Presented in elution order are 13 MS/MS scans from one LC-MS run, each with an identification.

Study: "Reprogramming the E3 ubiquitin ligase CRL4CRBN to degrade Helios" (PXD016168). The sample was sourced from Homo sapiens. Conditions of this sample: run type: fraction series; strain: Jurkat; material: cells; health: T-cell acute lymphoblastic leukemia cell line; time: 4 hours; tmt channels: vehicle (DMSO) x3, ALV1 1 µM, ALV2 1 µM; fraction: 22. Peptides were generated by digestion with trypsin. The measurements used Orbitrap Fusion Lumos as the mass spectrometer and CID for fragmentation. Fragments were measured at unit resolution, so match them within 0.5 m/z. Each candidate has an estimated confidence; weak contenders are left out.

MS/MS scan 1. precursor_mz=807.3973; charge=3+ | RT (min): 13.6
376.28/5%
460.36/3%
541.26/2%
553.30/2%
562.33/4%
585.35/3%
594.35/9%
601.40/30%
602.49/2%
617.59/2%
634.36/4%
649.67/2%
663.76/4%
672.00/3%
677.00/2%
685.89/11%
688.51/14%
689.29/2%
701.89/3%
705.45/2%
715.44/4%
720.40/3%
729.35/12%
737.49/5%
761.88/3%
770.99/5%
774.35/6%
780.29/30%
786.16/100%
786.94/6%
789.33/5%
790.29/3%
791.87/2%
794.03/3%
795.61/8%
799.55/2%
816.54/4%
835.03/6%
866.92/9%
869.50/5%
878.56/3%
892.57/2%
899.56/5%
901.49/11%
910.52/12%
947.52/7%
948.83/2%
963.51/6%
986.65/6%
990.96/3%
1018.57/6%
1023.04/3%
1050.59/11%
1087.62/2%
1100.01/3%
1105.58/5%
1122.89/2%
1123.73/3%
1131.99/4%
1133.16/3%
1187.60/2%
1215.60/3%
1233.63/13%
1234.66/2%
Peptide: [TMT6plex]-TESSPSEASQHSM[Oxidation]QSPQK[TMT6plex]
Posterior probability: 99%
Monoisotopic mass: 2419.1691 Da
Precursor mass error: +0.4 ppm
From protein: Sex comb on midleg-like protein 2 (SCML2, Q9UQR0)
Position in protein: 253-270
What each peak is:
y1	376.28
b2	460.36
b9²⁺	553.30
y8²⁺	594.35
y3	601.40
y3+i	602.49
b4	634.36
b11²⁺	685.89
y4	688.51
y10²⁺	701.89
b12²⁺	729.35
y11²⁺	737.49
y5	816.54
b14²⁺	866.92
b15-H2O²⁺	901.49
b15²⁺	910.52
b7	947.52
y6	963.51
b8	1018.57
b17²⁺	1023.04
y7	1050.59
b9	1105.58
y8	1187.60
b10-H2O	1215.60
b10	1233.63
b10+i	1234.66

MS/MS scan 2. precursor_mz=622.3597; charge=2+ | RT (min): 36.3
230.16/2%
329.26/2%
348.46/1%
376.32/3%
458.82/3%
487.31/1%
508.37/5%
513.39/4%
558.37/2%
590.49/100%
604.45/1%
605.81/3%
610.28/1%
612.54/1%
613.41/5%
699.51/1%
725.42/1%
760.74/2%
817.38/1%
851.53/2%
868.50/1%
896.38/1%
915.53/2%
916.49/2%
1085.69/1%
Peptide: [TMT6plex]-VSAAM[Oxidation]YK[TMT6plex]
Posterior probability: 90%
Monoisotopic mass: 1242.7048 Da
Precursor mass error: +0.0 ppm
From protein: Cytoplasmic FMR1-interacting protein 1 (CYFIP1, Q7L576)
Position in protein: 772-778
What each peak is:
b1	329.26
y1	376.32
b3	487.31
b4	558.37
parent-H2O²⁺	613.41
b6	868.50
y6	915.53

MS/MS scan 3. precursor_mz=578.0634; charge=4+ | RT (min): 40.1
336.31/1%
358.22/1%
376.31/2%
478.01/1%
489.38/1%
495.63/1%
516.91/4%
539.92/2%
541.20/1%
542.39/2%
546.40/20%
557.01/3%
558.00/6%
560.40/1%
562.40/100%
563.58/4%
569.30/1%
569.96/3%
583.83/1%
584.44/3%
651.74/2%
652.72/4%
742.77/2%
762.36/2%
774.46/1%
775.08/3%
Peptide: [TMT6plex]-QPC[Carbamidomethyl]M[Oxidation]PM[Oxidation]HPDRPLVIK[TMT6plex]
Posterior probability: 90%
Monoisotopic mass: 2308.2260 Da
Precursor mass error: -0.6 ppm
From protein: Signal transducer and activator of transcription 3 (STAT3, P40763)
Position in protein: 326-340
What each peak is:
y11³⁺	516.91
y9²⁺	652.72

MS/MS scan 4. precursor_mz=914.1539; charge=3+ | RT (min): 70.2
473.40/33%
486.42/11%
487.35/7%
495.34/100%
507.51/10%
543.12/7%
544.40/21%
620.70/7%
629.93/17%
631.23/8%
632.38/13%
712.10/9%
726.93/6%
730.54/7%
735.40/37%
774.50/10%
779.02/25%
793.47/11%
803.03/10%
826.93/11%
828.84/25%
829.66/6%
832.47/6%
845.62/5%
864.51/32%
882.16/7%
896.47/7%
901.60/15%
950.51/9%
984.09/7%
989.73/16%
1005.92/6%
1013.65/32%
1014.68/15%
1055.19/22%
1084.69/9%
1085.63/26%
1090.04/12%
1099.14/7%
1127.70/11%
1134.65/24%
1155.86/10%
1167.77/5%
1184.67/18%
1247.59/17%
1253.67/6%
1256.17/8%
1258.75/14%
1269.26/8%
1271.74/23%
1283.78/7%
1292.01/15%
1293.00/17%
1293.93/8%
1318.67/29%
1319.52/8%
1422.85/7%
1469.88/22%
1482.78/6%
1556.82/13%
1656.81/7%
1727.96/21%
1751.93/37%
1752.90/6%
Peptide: [TMT6plex]-AGEGSVGGGLAVSPNPGDK[TMT6plex]PMTQR
Posterior probability: 99%
Monoisotopic mass: 2739.4380 Da
Precursor mass error: +0.7 ppm
From protein: Membrane protein FAM174A (FAM174A, Q8TBP5)
Position in protein: 100-123
What each peak is:
y6²⁺	495.34
b4	544.40
y9²⁺	629.93
y5	632.38
b6	730.54
y11²⁺	735.40
y12²⁺	779.02
y13²⁺	828.84
b9	901.60
y6	989.73
b19²⁺	1055.19
b11	1085.63
y20²⁺	1099.14
y21²⁺	1127.70
b12	1184.67
b13-H2O	1253.67
y9	1258.75
b13	1271.74
b23²⁺	1283.78
y11	1469.88
b15	1482.78
y12	1556.82
b18	1751.93
b18+i	1752.90

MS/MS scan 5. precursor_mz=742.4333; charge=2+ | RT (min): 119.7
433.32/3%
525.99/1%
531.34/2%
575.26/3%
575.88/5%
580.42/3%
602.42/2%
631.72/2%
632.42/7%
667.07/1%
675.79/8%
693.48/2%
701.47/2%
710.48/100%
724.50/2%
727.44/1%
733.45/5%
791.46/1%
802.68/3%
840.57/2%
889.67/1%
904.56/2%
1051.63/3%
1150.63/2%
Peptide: [TMT6plex]-ATEM[Oxidation]LIFGK[TMT6plex]
Posterior probability: 90%
Monoisotopic mass: 1482.8522 Da
Precursor mass error: -0.1 ppm
From protein: Enoyl-CoA delta isomerase 2 (ECI2, O75521)
Position in protein: 296-304
What each peak is:
y2	433.32
b3	531.34
y3	580.42
parent-H2O²⁺	733.45
b5	791.46
b6	904.56
b7	1051.63

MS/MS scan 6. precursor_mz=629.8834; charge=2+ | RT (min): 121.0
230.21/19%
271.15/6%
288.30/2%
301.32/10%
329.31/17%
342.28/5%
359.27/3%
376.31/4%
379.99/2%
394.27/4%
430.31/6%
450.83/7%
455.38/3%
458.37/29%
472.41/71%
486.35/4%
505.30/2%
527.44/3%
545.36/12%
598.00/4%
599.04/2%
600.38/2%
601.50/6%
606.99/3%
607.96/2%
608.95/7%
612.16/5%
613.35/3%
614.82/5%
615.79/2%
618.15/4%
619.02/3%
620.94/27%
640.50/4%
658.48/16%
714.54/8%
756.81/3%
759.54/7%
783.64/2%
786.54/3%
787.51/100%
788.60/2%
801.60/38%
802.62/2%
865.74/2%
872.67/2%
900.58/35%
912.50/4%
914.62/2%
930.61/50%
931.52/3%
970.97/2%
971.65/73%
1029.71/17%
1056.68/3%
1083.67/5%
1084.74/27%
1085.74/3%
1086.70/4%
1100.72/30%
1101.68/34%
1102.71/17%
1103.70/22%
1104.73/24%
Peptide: [TMT6plex]-VESLELAIR
Posterior probability: 99%
Monoisotopic mass: 1257.7495 Da
Precursor mass error: +2.1 ppm
From protein: Paladin (PALD1, Q9ULE6)
Position in protein: 201-209
What each peak is:
y2-NH3	271.15
y2	288.30
a1	301.32
b1	329.31
y3-NH3	342.28
y3	359.27
a2	430.31
y4-NH3	455.38
b2	458.37
y4	472.41
b3-H2O	527.44
b3	545.36
y5	601.50
parent-H2O²⁺	620.94
b4-H2O	640.50
b4	658.48
y6	714.54
a5	759.54
y7-H2O	783.64
b5	787.51
b5+i	788.60
y7	801.60
y7+i	802.62
b6	900.58
y8-H2O	912.50
y8	930.61
y8+i	931.52
b7	971.65
b8	1084.74
b8+i	1085.74

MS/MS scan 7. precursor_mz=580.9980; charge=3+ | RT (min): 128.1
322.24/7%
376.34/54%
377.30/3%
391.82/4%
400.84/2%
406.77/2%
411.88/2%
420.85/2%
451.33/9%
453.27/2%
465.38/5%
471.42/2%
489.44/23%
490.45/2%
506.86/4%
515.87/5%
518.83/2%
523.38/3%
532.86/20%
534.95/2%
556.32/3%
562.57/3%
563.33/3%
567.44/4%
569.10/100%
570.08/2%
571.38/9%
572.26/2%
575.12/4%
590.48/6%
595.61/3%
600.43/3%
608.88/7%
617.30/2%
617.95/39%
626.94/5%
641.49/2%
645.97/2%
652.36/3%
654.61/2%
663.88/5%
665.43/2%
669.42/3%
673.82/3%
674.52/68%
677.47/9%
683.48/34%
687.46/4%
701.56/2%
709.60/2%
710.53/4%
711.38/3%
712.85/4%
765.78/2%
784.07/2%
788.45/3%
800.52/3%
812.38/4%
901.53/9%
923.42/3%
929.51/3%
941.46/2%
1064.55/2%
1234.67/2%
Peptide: [TMT6plex]-SQIDDLYSTIK[TMT6plex]
Posterior probability: 99%
Monoisotopic mass: 1739.9711 Da
Precursor mass error: +0.6 ppm
From protein: Long-chain-fatty-acid--CoA ligase 1 (ACSL1, P33121)
Position in protein: 687-697
What each peak is:
y1	376.34
y1+i	377.30
y5²⁺	420.85
b6²⁺	451.33
y2	489.44
y2+i	490.45
b7²⁺	532.86
b8-H2O²⁺	567.44
y3	590.48
b9-H2O²⁺	617.95
b9²⁺	626.94
b10-H2O²⁺	674.52
y4	677.47
b10²⁺	683.48
y10²⁺	712.85
b5	788.45
b6	901.53
b7	1064.55

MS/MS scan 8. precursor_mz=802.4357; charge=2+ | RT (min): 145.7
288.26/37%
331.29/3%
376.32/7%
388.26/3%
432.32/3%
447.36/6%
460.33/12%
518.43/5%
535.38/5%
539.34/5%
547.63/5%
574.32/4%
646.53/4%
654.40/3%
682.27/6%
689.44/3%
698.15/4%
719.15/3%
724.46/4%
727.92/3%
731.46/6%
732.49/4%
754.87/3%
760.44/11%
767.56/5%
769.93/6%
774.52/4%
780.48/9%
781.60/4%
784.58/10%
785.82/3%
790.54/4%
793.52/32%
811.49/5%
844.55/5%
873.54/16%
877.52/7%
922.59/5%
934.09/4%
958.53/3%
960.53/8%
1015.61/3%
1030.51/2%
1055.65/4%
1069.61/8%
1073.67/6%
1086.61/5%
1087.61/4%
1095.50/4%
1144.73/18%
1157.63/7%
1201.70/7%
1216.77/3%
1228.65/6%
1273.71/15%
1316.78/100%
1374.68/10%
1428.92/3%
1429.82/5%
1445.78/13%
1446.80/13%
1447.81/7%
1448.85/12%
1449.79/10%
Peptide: [TMT6plex]-TEGGWISLQDLR
Posterior probability: 99%
Monoisotopic mass: 1602.8569 Da
Precursor mass error: -0.0 ppm
From protein: DNA polymerase subunit gamma-1 (POLG, P54098)
Position in protein: 1015-1026
What each peak is:
y2	288.26
b1	331.29
a2	432.32
b2	460.33
b4	574.32
y6	731.46
b5	760.44
parent-H2O²⁺	793.52
y7	844.55
b6	873.54
b7	960.53
b8-H2O	1055.65
y9-H2O	1069.61
b8	1073.67
y10	1144.73
b9	1201.70
y11	1273.71
b10	1316.78
b11	1429.82

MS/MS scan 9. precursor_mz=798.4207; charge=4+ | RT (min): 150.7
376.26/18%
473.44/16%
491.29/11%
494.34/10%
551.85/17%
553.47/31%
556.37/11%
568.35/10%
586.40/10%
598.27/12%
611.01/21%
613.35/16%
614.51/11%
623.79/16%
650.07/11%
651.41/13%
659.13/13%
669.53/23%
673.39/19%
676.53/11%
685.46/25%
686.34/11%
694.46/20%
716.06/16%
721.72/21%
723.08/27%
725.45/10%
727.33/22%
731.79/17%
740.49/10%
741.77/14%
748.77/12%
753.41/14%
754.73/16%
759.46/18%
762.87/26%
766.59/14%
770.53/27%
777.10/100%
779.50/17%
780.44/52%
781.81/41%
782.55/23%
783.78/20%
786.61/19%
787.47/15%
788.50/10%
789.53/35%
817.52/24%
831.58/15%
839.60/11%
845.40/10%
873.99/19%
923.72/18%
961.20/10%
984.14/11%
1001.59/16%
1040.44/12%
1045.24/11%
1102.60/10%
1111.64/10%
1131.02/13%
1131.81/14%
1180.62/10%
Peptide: [TMT6plex]-MYVAHVGDSGVVLGIQDDPK[TMT6plex]DDFVR
Posterior probability: 99%
Monoisotopic mass: 3189.6534 Da
Precursor mass error: +0.1 ppm
From protein: Protein phosphatase 1D (PPM1D, O15297)
Position in protein: 185-209
What each peak is:
b7²⁺	494.34
b8²⁺	551.85
y7²⁺	553.47
b10²⁺	623.79
y5	651.41
b11²⁺	673.39
b4	694.46
b12²⁺	723.08
b13²⁺	779.50
y12²⁺	817.52
b5	831.58
y13²⁺	873.99
y14²⁺	923.72
y16²⁺	1001.59
y17²⁺	1045.24
b8 or y18²⁺	1102.60
y19²⁺	1131.02
y20²⁺	1180.62

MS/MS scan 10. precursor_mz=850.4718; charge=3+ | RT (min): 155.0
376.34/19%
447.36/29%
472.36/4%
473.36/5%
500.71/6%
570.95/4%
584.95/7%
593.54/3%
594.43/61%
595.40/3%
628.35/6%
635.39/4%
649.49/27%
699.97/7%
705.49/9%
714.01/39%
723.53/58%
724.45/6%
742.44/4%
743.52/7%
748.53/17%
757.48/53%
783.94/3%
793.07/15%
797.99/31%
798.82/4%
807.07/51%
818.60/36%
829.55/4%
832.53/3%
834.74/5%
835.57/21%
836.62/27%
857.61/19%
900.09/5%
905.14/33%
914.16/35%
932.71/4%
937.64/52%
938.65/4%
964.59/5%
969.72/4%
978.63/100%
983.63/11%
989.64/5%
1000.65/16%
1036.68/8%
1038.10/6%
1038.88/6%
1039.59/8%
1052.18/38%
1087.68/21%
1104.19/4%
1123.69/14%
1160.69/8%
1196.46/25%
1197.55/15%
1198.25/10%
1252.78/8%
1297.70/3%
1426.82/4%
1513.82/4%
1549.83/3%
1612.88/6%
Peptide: [TMT6plex]-LERPFQPAEESVTLEFAK[TMT6plex]
Posterior probability: 99%
Monoisotopic mass: 2548.3943 Da
Precursor mass error: -0.3 ppm
From protein: RAB6-interacting golgin (GORAB, Q5T7V8)
Position in protein: 307-324
What each peak is:
y1	376.34
y2	447.36
b2	472.36
b8²⁺	584.95
y3	594.43
y3+i	595.40
b3	628.35
b9²⁺	649.49
b10²⁺	714.01
y4	723.53
y4+i	724.45
b11-H2O²⁺	748.53
b11²⁺	757.48
b12-H2O²⁺	797.99
b12²⁺	807.07
y5-H2O	818.60
y5	836.62
b13²⁺	857.61
b14-H2O²⁺	905.14
b14²⁺	914.16
y6	937.64
y6+i	938.65
b15-H2O²⁺	969.72
b15²⁺	978.63
b6-NH3	983.63
b6	1000.65
y7	1036.68
y16²⁺	1039.59
b16²⁺	1052.18
b17²⁺	1087.68
y17²⁺	1104.19
y8	1123.69
y9	1252.78
b9	1297.70
b10	1426.82
b11	1513.82
y12	1549.83
b12	1612.88

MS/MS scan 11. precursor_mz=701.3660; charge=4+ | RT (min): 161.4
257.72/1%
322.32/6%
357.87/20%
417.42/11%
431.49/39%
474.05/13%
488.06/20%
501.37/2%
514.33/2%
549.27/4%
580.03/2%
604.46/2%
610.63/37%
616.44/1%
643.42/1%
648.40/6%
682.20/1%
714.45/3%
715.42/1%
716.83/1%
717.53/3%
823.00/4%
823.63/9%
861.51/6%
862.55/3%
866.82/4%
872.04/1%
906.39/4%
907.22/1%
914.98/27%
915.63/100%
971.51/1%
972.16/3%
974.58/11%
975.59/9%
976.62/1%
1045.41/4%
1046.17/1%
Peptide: [TMT6plex]-FHEAFIPSPDGDRDIFIDGVVAR
Posterior probability: 99%
Monoisotopic mass: 2801.4340 Da
Precursor mass error: +0.3 ppm
From protein: DIS3-like exonuclease 2 (DIS3L2, Q8IYB7)
Position in protein: 80-102
What each peak is:
b3²⁺	322.32
b4²⁺	357.87
b5²⁺	431.49
b6²⁺	488.06
y5	501.37
b2	514.33
y15³⁺	549.27
y17³⁺	610.63
b3	643.42
y18³⁺	648.40
y15²⁺	823.00
b5	861.51
b5+i	862.55
y16²⁺	866.82
y17²⁺	914.98
b6	974.58
b6+i	975.59
y19²⁺	1045.41

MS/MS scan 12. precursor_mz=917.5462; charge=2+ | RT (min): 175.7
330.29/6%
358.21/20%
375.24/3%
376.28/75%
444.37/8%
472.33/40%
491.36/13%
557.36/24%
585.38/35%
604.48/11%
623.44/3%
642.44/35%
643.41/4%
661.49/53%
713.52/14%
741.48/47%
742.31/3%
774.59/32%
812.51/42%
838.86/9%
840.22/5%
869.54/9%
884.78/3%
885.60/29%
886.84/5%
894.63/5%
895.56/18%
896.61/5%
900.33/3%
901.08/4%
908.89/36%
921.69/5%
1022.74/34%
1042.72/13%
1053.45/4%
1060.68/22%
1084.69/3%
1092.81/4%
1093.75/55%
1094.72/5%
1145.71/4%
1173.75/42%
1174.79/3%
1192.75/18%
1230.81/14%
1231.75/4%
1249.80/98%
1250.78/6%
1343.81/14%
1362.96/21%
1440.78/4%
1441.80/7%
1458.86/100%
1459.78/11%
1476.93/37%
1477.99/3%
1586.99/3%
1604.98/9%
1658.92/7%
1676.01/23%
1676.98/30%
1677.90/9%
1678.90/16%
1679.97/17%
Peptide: [TMT6plex]-QNIGVATFIGLDK[TMT6plex]
Posterior probability: 99%
Monoisotopic mass: 1833.0766 Da
Precursor mass error: +0.7 ppm
From protein: Structural maintenance of chromosomes protein 4 (SMC4, Q9NTJ3)
Position in protein: 661-673
What each peak is:
a1	330.29
b1	358.21
y1	376.28
a2	444.37
b2	472.33
y2	491.36
a3	557.36
b3	585.38
y3	604.48
b4	642.44
y4	661.49
a5	713.52
b5	741.48
b5+i	742.31
y5	774.59
b6	812.51
a7	885.60
b7-H2O	895.56
parent-H2O²⁺	908.89
y6	921.69
y7	1022.74
b8-H2O	1042.72
b8	1060.68
y8	1093.75
y8+i	1094.72
a9	1145.71
b9	1173.75
y9	1192.75
b10	1230.81
y10	1249.80
y10+i	1250.78
b11	1343.81
y11	1362.96
b12-H2O	1440.78
b12-NH3	1441.80
b12	1458.86
b12+i	1459.78
y12	1476.93
y12+i	1477.99

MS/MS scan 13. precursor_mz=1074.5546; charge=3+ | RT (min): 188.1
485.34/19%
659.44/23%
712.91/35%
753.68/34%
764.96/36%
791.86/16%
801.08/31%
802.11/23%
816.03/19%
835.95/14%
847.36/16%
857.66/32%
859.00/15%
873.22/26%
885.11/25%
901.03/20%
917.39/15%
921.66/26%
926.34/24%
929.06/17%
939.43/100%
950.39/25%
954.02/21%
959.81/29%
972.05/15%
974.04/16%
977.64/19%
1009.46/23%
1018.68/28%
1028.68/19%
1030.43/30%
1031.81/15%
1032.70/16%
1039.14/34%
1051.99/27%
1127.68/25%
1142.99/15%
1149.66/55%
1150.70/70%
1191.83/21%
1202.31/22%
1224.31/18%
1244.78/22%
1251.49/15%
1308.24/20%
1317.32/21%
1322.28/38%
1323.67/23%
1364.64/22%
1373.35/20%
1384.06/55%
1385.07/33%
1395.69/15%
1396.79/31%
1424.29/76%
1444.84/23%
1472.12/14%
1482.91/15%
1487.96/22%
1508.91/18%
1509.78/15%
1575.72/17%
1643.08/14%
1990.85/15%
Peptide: [TMT6plex]-SDSVTDSGPTFNYLLDMPLWYLTK[TMT6plex]
Posterior probability: 90%
Monoisotopic mass: 3220.6408 Da
Precursor mass error: +0.4 ppm
From protein: DNA topoisomerase 2-alpha (TOP2A, P11388)
Position in protein: 1115-1138
What each peak is:
y4	753.68
b13-H2O²⁺	791.86
b13²⁺	801.08
b14²⁺	857.66
y5-H2O or b7	921.66
y5	939.43
y13²⁺	950.39
y7	1149.66
b11	1323.67
b22²⁺	1373.35
y9 or y22²⁺	1395.69
y10	1508.91
y10+i	1509.78